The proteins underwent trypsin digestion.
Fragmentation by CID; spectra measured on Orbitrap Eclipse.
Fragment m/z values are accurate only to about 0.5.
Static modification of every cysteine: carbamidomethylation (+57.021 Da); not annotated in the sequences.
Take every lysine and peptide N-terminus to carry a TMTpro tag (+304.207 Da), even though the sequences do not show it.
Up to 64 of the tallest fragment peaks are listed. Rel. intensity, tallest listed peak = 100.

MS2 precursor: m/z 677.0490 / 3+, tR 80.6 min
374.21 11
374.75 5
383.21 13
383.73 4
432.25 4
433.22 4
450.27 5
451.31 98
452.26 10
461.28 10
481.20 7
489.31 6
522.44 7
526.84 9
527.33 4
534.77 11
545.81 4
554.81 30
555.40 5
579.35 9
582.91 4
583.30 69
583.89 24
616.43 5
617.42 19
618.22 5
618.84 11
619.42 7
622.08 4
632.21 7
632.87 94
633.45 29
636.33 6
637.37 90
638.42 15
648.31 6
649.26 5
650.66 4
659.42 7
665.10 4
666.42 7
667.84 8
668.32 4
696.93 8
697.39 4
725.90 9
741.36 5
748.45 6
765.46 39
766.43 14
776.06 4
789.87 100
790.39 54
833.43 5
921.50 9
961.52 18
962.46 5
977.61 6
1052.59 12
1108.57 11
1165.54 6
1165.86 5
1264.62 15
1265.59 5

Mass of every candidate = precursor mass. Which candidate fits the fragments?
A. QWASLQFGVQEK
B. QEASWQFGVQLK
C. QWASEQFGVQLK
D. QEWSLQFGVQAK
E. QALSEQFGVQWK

E
Match counts for b and y ions: 4 for A, 3 for B, 3 for C, 5 for D and 14 for E.

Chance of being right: 99%
Peak assignments: 383.21 [y3++], 433.22 [b1], 451.31 [y1], 452.26 [y1 isotope], 461.28 [y5++], 534.77 [y6++], 545.81 [b7-H2O++], 554.81 [b7++], 583.30 [b8++], 617.42 [b3], 618.22 [b3 isotope], 619.42 [y2-H2O], 632.87 [b9++], 637.37 [y2], 638.42 [y2 isotope], 696.93 [b10++], 748.45 [y3-NH3], 765.46 [y3], 766.43 [y3 isotope], 789.87 [b11++], 833.43 [b5], 921.50 [y5], 961.52 [b6], 962.46 [b6 isotope], 1108.57 [b7], 1165.54 [b8], 1264.62 [b9], 1265.59 [b9 isotope]